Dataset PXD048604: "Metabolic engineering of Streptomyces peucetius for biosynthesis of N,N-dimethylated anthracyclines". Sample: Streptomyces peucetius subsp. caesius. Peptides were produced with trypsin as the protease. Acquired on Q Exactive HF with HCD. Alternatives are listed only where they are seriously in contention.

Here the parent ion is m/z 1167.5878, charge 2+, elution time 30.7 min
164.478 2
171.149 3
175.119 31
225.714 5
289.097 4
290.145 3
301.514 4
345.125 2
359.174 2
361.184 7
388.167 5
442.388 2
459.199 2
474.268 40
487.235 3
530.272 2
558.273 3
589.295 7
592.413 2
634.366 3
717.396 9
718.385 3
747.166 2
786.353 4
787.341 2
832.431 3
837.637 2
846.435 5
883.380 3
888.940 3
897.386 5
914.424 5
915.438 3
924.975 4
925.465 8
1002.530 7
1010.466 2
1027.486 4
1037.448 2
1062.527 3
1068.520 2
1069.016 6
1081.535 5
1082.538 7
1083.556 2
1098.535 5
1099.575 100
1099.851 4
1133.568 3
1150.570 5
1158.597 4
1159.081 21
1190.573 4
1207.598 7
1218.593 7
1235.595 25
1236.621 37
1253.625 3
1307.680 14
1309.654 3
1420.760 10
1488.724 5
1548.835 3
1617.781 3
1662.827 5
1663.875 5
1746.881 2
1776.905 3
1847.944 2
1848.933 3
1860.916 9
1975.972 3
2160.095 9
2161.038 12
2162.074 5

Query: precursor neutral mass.
With 1.00728 as the proton mass, (m/z − 1.00728) × 2 = 2333.161 Da.

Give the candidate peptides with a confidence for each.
{"VVC[Carbamidomethyl]GAANNQLAHPGVEKDLADR": "near certain"}

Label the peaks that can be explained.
[(175.119, "y1"), (290.145, "y2"), (361.184, "y3"), (474.268, "y4"), (589.295, "y5"), (717.396, "y6"), (846.435, "y7"), (1002.530, "y9"), (1099.575, "y10"), (1236.621, "y11"), (1307.680, "y12"), (1420.760, "y13"), (1548.835, "y14"), (1662.827, "y15"), (1776.905, "y16"), (888.940, "y16++"), (1847.944, "y17"), (1975.972, "y19"), (1068.520, "y20++"), (359.174, "b3"), (487.235, "b5"), (558.273, "b6"), (786.353, "b8"), (914.424, "b9"), (1027.486, "b10"), (1098.535, "b11"), (1235.595, "b12"), (1488.724, "b15"), (1617.781, "b16"), (1860.916, "b18"), (1082.538, "y10-NH3"), (897.386, "b9-NH3"), (1010.466, "b10-NH3"), (171.149, "a2"), (1207.598, "a12"), (1158.597, "precursor-H2O++"), (1159.081, "precursor-NH3++"), (289.097, "C[Carbamidomethyl]GA internal"), (388.167, "VC[Carbamidomethyl]GA internal"), (1848.933, "y17 isotope")]

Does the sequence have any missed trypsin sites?
1 found, after K17.

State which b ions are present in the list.
b3, b5, b6, b8, b9, b10, b11, b12, b15, b16 and b18.

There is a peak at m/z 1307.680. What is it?
What appears at m/z 1307.680 is y12, namely the last 12 residues (AHPGVEKDLADR), charge 1+.

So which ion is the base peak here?
The ion y10 accounts for m/z 1099.575: the last 10 residues (PGVEKDLADR), charge 1+.